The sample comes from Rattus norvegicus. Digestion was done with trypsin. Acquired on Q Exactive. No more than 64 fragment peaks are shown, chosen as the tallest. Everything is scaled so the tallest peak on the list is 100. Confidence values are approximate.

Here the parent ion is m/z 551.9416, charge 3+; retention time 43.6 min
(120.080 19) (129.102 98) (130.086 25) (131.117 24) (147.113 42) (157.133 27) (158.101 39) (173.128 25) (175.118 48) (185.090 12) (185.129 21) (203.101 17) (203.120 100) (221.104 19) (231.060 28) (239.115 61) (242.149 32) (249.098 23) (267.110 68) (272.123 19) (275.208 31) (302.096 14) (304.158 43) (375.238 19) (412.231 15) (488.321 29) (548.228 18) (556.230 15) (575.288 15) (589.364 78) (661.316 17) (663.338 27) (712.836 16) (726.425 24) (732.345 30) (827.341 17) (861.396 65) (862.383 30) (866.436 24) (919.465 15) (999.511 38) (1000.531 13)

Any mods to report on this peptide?
No, none to report.

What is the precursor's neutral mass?
Neutral mass = 3 × (m/z − 1.00728) = 1652.803 Da.

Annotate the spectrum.
y1 at 175.118 | a2 at 239.115 | b2-18 at 249.098 | b2 at 267.110 | internal VGD at 272.123 | y3 at 375.238 | y4 at 488.321 | b5 at 556.230 | y5 at 589.364 | y6 at 726.425 | b8 at 827.341 | y9 at 999.511

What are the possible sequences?
  HETTSVGDTHTLTVR [0.99]

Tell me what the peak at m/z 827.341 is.
The signal at m/z 827.341 corresponds to b8, namely the first 8 residues (HETTSVGD), charge 1+.

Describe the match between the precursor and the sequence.
The error is -5.3 ppm, given a calculated m/z of 551.9445.